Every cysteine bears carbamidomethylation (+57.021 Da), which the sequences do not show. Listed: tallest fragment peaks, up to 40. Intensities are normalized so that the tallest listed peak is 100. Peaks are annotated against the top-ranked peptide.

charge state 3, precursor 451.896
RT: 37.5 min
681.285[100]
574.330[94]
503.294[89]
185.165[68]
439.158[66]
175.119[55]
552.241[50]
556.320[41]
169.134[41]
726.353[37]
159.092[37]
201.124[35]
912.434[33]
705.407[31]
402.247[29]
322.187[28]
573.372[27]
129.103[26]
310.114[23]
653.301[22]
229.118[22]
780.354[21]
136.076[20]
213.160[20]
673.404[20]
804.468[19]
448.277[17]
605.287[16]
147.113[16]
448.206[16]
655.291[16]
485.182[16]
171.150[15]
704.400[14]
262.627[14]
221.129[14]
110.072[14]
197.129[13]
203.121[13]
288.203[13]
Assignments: {"imm H": 110.07, "y1+": 175.12, "internal EV-CO": 201.12, "internal EV": 229.12, "y2+": 288.20, "b3+": 310.11, "y3+": 402.25, "b4+": 439.16, "y4+": 503.29, "b5+": 552.24, "y5-H2O+": 556.32, "y5+": 574.33, "y6+": 673.40, "b6+": 681.29, "b7+": 780.35}
Ranking:
* DGHEIEVATNLR [near certain, 99%]
Chemical formula: C56H92N18O21
Calculated monoisotopic mass: 1352.6684 Da
Share of listed intensity explained: 53%
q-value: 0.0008
Order taken from the database: D1-H3

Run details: The sample material stems from Moorella thermoacetica ATCC 39073. Sample details: strain: ATCC 39073. Peptides were generated by digestion with trypsin. Spectra from Orbitrap Fusion Lumos, fragmentation method HCD.